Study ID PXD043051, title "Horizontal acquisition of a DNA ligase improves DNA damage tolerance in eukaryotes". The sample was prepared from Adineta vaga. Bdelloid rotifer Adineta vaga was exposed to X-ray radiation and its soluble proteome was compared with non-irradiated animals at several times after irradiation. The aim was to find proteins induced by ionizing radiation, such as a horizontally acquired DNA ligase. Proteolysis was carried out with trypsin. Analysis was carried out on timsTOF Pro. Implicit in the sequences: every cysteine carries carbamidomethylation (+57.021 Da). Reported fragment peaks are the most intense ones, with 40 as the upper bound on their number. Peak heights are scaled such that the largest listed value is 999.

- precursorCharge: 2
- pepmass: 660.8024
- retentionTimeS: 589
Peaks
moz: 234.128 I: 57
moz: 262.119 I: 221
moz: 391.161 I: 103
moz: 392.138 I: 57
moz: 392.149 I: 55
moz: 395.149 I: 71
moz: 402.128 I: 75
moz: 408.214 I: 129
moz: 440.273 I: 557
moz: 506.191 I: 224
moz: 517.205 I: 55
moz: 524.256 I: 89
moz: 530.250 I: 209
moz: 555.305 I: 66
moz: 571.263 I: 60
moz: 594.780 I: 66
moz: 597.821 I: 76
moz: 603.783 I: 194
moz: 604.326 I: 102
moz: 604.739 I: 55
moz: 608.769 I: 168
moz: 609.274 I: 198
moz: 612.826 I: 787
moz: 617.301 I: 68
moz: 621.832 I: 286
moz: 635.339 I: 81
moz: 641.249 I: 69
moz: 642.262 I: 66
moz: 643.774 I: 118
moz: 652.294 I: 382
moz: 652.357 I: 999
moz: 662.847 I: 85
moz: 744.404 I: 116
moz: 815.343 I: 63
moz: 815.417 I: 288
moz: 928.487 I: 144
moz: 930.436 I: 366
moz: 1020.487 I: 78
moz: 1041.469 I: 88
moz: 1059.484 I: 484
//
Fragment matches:
  440.273 y3 +HRK
  555.305 y4 +D
  652.357 y5 +P
  815.417 y6 +Y
  408.214 y6^2
  930.436 y7 +D
  1059.484 y8 +E
  530.250 y8^2
  603.783 y9^2 +F
  262.119 b2 +NF
  391.161 b3 +E
  506.191 b4 +D
  1041.469 y8-H2O
  594.780 y9-H2O^2
  234.128 a2
  652.294 prec-NH3^2
  392.149 internal FED
Proposed peptides: {"NFEDYPDHRK": "confident"}
Modified residues: none; Calculated monoisotopic mass: 1319.5895 Da; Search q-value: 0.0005; Order taken from the database: H8-K10